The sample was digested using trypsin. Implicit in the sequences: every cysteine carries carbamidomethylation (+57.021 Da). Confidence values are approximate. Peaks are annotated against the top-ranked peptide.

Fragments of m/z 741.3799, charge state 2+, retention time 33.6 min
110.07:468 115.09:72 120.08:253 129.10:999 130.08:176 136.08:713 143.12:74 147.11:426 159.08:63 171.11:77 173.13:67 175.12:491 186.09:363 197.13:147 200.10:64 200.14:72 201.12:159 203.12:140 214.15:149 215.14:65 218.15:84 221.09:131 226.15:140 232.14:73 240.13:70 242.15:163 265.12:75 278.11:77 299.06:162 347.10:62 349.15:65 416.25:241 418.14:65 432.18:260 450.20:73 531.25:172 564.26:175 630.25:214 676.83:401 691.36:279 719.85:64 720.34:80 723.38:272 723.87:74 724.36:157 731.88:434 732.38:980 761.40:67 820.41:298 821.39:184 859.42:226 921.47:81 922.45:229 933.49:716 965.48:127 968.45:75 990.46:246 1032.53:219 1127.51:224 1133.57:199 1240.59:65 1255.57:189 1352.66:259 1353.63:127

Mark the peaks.
732.38 prec-H2O++, 175.12 y1+, 110.07 H immonium, 990.46 y9+, 859.42 y8+, 1127.51 y10+, 1032.53 b9-H2O+, 564.26 y10++, 242.15 b2+, 214.15 a2+, 720.34 b6-H2O+, 232.14 y2+, 1240.59 y11+

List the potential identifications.
QIIHMDAIQAEGR, 0.99

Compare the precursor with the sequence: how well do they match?
With a calculated m/z of 741.3801, the error comes to -0.3 ppm.

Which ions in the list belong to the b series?
b2.

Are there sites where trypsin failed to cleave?
No missed sites.

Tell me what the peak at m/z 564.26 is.
For m/z 564.26, the assignment is y10++: the last 10 residues (HMDAIQAEGR), charge 2+.